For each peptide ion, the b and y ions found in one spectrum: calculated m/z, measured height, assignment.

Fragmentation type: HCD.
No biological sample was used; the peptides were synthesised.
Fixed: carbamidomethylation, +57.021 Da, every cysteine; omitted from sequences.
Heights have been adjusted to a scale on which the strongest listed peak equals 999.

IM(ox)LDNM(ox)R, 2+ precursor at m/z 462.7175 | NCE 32
175.119 / 108 "y1"
261.127 / 492 "b2"
322.154 / 31 "y2"
332.658 / 31 "y5++"
406.175 / 123 "y6++"
436.197 / 338 "y3"
551.224 / 446 "y4"
664.308 / 999 "y5"
811.344 / 323 "y6"

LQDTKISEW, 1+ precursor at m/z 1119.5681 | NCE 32
205.097 / 30 "y1"
242.150 / 410 "b2"
357.177 / 380 "b3"
421.172 / 20 "y3"
458.225 / 460 "b4"
534.256 / 30 "y4"
586.320 / 390 "b5"
662.351 / 210 "y5"
699.404 / 999 "b6"
763.398 / 170 "y6"
786.436 / 260 "b7"
878.425 / 90 "y7"
915.478 / 260 "b8"

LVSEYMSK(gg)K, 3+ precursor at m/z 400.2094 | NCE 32
147.113 / 230 "y1"
213.160 / 290 "b2"
300.192 / 60 "b3"
304.165 / 40 "y4++"
389.251 / 330 "y2"
429.234 / 100 "b4"
476.283 / 999 "y3"
607.323 / 639 "y4"
770.387 / 629 "y5"
899.429 / 70 "y6"
986.461 / 100 "y7"

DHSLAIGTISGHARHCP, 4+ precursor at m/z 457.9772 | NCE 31
116.071 / 310 "y1"
253.093 / 310 "b2"
276.101 / 110 "y2"
340.125 / 240 "b3"
389.182 / 110 "y6++"
417.693 / 130 "y7++"
453.209 / 320 "b4"
461.209 / 739 "y8++"
517.751 / 280 "y9++"
524.246 / 999 "b5"
568.275 / 100 "y10++"
569.261 / 60 "y4"
596.786 / 569 "y11++"
637.330 / 90 "b6"
640.298 / 110 "y5"
694.352 / 80 "b7"
834.379 / 100 "y7"
921.411 / 130 "y8"

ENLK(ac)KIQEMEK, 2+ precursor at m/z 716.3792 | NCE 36
147.113 / 719 "y1"
244.093 / 999 "b2"
276.155 / 400 "y2"
357.177 / 230 "b3"
407.196 / 589 "y3"
527.282 / 190 "b4"
536.238 / 490 "y4"
538.294 / 240 "y8++"
594.836 / 170 "y9++"
651.858 / 90 "y10++"
664.297 / 529 "y5"
768.461 / 160 "b6"
777.381 / 909 "y6"
896.520 / 40 "b7"
905.476 / 999 "y7"
1025.563 / 50 "b8"
1075.582 / 559 "y8"
1188.666 / 150 "y9"

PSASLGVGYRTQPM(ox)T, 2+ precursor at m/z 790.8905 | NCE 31
120.066 / 20 "y1"
185.092 / 390 "b2"
256.129 / 350 "b3"
267.101 / 80 "y2"
343.161 / 579 "b4"
364.154 / 999 "y3"
456.245 / 170 "b5"
513.267 / 140 "b6"
609.317 / 60 "b12++"
612.335 / 90 "b7"
657.844 / 40 "b13++"
731.361 / 80 "b14++"
749.361 / 90 "y6"
912.424 / 120 "y7"
969.446 / 779 "y8"
988.521 / 90 "b10"
1068.514 / 210 "y9"
1089.569 / 50 "b11"
1125.536 / 819 "y10"
1217.627 / 619 "b12"
1238.620 / 180 "y11"
1325.652 / 210 "y12"
1396.689 / 110 "y13"

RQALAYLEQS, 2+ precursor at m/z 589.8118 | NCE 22
106.050 / 20 "y1"
234.108 / 460 "y2"
285.167 / 10 "b2"
352.198 / 90 "b6++"
356.204 / 40 "b3"
363.151 / 150 "y3"
408.740 / 350 "b7++"
469.288 / 150 "b4"
473.261 / 470 "b8++"
476.235 / 110 "y4"
537.291 / 140 "b9++"
540.325 / 300 "b5"
639.298 / 90 "y5"
703.389 / 739 "b6"
710.336 / 30 "y6"
816.473 / 999 "b7"
945.515 / 999 "b8"
1073.574 / 30 "b9"